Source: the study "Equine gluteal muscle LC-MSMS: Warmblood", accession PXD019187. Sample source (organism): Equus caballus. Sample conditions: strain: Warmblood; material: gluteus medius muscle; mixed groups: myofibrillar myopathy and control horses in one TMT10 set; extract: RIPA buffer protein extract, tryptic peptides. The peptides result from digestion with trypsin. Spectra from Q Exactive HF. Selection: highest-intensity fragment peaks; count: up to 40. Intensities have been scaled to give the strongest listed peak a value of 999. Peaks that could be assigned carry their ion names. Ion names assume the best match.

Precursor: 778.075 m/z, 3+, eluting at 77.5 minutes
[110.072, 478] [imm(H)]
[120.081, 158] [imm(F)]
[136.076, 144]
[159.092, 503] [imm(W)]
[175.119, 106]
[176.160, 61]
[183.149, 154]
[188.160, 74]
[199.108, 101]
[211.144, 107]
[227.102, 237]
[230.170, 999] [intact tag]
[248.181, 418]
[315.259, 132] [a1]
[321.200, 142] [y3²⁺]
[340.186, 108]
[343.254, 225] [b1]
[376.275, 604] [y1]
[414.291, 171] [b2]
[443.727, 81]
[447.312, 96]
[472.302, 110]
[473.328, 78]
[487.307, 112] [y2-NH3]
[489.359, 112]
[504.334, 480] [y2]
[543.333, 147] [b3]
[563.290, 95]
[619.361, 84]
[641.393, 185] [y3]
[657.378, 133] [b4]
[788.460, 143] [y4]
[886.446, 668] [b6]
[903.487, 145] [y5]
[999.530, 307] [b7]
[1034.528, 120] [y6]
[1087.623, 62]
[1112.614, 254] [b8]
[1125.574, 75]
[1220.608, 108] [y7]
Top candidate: [TMT6plex]-IAENNDLLWMDFHQK[TMT6plex] (99%)
Calculated monoisotopic mass: 2331.2087 Da; Share of listed intensity explained: 73%; Cleavages seen: 13 of 14; Protein match: Myc box-dependent-interacting protein 1 (BIN1, A0A3Q2KPL5); Position in protein: 103-117; Measured neutral mass: 2331.203 Da